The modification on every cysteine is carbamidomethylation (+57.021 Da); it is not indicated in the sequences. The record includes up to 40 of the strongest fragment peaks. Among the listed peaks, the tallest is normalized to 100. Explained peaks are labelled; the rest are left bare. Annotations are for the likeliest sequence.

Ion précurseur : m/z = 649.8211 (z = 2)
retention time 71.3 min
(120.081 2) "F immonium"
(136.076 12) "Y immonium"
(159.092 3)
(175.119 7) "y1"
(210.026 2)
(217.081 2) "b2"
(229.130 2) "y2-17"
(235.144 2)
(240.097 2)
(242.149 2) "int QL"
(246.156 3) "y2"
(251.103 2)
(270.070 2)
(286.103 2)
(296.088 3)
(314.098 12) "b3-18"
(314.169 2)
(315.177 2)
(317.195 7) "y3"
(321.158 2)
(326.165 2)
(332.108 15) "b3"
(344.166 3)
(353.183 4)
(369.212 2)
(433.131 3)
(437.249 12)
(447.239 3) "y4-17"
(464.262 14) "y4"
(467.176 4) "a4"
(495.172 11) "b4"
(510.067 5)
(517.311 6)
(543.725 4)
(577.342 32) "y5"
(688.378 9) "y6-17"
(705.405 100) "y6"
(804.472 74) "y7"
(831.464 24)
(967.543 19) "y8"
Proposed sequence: [+27.9949]-TSDYVQLFAAR
Posterior probability: 90%
Competing matches: nothing close
PTMs: formylation on the N-terminus
Elemental formula: C58H87N15O19
Mass error: -2.0 ppm
Matched intensity: 79%
Source protein: Uncharacterized protein (CHLRE_08g360900v5, A8J493)
Protein positions: 30-40
Residues the ladder does not order: T1-S2

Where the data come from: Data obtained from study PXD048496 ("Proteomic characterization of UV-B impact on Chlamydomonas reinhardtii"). The material is from Chlamydomonas reinhardtii. Experimental condition: material: cells, membrane-enriched pellet; treatment: UV-B; time: 16 h; medium: High Salt Medium. Proteins were digested with trypsin. Acquisition was done on Q Exactive HF.